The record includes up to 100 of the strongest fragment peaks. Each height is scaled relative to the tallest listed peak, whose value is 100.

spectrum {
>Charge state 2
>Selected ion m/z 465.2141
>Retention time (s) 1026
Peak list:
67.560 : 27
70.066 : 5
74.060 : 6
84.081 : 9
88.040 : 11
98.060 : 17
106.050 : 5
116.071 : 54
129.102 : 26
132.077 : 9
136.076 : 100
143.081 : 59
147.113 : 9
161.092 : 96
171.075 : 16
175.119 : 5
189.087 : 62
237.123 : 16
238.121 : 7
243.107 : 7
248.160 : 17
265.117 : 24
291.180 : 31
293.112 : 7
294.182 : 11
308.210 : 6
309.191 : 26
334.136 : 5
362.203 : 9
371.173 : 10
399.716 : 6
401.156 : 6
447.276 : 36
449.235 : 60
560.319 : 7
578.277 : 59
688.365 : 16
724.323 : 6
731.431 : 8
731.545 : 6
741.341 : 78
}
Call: STYESNTK
Chance of being right: 99%
Lower-ranked matches: n/a
Calculated monoisotopic mass: 928.4138 Da
Matched intensity: 62%
Bonds covered: 6 of 7
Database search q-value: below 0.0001
Precursor neutral mass: 928.414 Da
Stretches of unproven order: S1-T2
Annotated peaks: 147.113 y1 +K, 248.160 y2 +T, 362.203 y3 +N, 449.235 y4 +S, 578.277 y5 +E, 741.341 y6 +Y, 371.173 y6++, 189.087 b2 +ST, 129.102 y1-H2O, 171.075 b2-H2O, 334.136 b3-H2O, 161.092 a2, 237.123 int TY-CO, 265.117 int TY, 293.112 int YE, 74.060 imm. T, 84.081 imm. K-NH3, 136.076 imm. Y

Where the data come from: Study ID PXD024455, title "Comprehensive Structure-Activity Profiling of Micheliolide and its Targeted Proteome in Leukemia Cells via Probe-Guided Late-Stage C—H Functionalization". The sample derives from Homo sapiens. Recorded for this sample: strain: M9-ENL1; material: cell lysate; extract: neutravidin pull-down with biotinylated micheliolide probe. Proteolysis: trypsin. Tandem mass spectra were obtained on Q Exactive Plus by means of HCD fragmentation.